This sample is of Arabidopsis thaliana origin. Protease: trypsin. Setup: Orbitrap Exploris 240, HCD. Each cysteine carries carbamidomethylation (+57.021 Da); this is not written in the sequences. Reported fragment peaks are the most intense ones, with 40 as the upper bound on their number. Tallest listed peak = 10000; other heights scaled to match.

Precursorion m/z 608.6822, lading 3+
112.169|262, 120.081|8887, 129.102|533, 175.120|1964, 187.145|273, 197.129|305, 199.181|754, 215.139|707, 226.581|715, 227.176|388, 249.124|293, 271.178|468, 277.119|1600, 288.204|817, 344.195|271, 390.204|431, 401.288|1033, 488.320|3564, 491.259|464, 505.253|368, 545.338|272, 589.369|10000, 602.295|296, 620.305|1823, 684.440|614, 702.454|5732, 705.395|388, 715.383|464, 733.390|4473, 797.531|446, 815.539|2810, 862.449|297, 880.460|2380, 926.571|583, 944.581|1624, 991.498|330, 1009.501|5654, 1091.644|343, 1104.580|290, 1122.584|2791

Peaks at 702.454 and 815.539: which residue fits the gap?
The spacing comes out at 113.085. That corresponds to leucine or isoleucine (L/I), residue mass 113.084.

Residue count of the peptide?
16 residues long.

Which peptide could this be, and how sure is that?
KGSAFELFELLTSLIR
Confidence: 0.99
Other possibilities: none in contention

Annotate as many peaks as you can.
- 120.081: imm F
- 175.120: y1
- 187.145: int(LT-CO)
- 197.129: int(LT-H2O)
- 199.181: int(LL-CO)
- 215.139: int(LT)
- 227.176: int(LL)
- 249.124: int(FE-CO)
- 271.178: y2-NH3
- 277.119: int(FE)
- 288.204: y2
- 344.195: b4
- 390.204: int(FEL)
- 401.288: y3
- 488.320: y4
- 491.259: b5
- 505.253: b9++
- 589.369: y5
- 602.295: b6-H2O
- 620.305: b6
- 684.440: y6-H2O
- 702.454: y6
- 705.395: a7
- 715.383: b7-H2O
- 733.390: b7
- 797.531: y7-H2O
- 815.539: y7
- 862.449: b8-H2O
- 880.460: b8
- 926.571: y8-H2O
- 944.581: y8
- 991.498: b9-H2O
- 1009.501: b9
- 1091.644: y9
- 1104.580: b10-H2O
- 1122.584: b10

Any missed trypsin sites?
Yes; the enzyme missed 1, after K1.

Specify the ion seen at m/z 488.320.
The signal at m/z 488.320 corresponds to y4, namely the last 4 residues (SLIR), charge 1+.